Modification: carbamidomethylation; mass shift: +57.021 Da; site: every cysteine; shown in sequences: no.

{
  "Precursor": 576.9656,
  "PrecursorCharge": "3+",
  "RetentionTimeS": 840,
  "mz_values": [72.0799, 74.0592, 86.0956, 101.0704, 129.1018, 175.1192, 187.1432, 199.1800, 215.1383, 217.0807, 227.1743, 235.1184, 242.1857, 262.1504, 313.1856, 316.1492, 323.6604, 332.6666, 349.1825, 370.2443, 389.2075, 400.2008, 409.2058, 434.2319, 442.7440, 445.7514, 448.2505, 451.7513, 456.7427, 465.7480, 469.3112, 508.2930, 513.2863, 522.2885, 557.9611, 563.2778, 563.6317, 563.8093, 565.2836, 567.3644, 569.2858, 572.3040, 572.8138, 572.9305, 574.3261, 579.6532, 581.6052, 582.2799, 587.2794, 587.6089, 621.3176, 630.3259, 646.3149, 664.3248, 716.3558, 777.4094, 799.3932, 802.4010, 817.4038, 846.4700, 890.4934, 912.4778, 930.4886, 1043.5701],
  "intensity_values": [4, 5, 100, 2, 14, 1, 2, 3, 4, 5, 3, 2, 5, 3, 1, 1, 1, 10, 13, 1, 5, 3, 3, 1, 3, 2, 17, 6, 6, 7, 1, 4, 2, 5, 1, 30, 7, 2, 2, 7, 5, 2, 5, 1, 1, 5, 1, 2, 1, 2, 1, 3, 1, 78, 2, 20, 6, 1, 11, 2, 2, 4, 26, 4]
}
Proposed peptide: LKQSDSGTLITDVSSR, carrying a sodium ion in place of a proton (+21.982 Da) at an undetermined site, 0.90
Measured neutral mass: 1727.875 Da
Fragment ions: 175.1192 y1, 262.1504 y2, 349.1825 y3, 448.2505 y4, 799.3932 y7, 400.2008 y7^2, 912.4778 y8, 456.7427 y8^2, 242.1857 b2, 370.2443 b3, 572.3040 b5, 716.3558 b7, 817.4038 b8, 409.2058 b8^2, 930.4886 b9, 465.7480 b9^2, 1043.5701 b10, 522.2885 b10^2, 572.8138 b11^2, 513.2863 b10-H2O^2, 563.8093 b11-H2O^2, 187.1432 int(TL-CO), 199.1800 int(LI-CO), 215.1383 int(TL), 227.1743 int(LI), 72.0799 imm. V, 74.0592 imm. T, 86.0956 imm. L/I, 101.0704 imm. Q

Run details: Proteins were proteolysed with trypsin. Method used for fragmentation: CID.